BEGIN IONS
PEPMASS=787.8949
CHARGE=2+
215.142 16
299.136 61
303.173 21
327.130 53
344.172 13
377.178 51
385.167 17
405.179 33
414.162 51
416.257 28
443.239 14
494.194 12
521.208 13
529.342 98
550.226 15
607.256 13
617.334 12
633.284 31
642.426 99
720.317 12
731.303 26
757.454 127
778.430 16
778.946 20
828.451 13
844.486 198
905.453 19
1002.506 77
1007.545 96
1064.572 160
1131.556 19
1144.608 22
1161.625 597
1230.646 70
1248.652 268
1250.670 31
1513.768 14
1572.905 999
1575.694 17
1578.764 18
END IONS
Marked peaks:
1161.625  y_10+
1248.652  y_11+
844.486  y_7+
1064.572  y_9+
757.454  y_6+
642.426  y_5+
529.342  y_4+
1007.545  y_8+
1230.646  y_11-H2O+
299.136  a_2+
327.130  b_2+
414.162  b_3+
633.284  int(PGYSDI)
416.257  y_3+
731.303  b_6+
1144.608  y_10-NH3+
303.173  y_2+
550.226  b_5-H2O+
First choice: YYSPGYSDILLQR (almost certain)
Mods: none
Chemical formula: C73H107N17O22
Explained intensity: 58%
Bond coverage: 10 of 12
Protein: Sperm-associated antigen 6 (Spag6, Q3V0U9)
Residues: 488-500
Measured neutral mass: 1573.775 Da

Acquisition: The sample under study is from Mus musculus. Enzyme used for proteolysis: trypsin. Source instrument: timsTOF Pro. Charge deconvolution was applied to those fragments whose charge was readable.